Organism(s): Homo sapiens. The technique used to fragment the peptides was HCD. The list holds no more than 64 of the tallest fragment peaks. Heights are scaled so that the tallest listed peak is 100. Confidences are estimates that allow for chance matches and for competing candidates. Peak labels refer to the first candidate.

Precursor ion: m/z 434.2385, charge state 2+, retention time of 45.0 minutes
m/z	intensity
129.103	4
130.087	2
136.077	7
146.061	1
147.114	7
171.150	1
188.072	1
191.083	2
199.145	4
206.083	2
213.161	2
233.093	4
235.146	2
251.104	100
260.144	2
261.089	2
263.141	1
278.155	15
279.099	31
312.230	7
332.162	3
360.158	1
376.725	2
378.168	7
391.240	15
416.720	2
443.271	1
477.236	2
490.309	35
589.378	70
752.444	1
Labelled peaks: y1 147.11, y2 278.16, y3 391.24, y4 490.31, y5 589.38, y6 752.44, y6(2+) 376.73, b2 279.10, b3 378.17, b4 477.24, y1-H2O 129.10, y1-NH3 130.09, y2-H2O 260.14, b2-H2O 261.09, b3-H2O 360.16, a2 251.10, int VV-CO 171.15, int VV 199.15, int VL 213.16, int YV-CO 235.15, int YV 263.14, int VVL 312.23, int VVLM 443.27, Y immonium 136.08
Proposed sequence: DYVVLMK
How sure: very high, 99%
Modified residues: none
Monoisotopic mass: 866.4572 Da
Mass error: +6.1 ppm
Bond coverage: 6 of 6
Protein match: tRNA (adenine(58)-N(1))-methyltransferase, mitochondrial (TRMT61B, Q9BVS5)
Species: Homo sapiens
Neutral mass: 866.462 Da
Residues the ladder does not order: none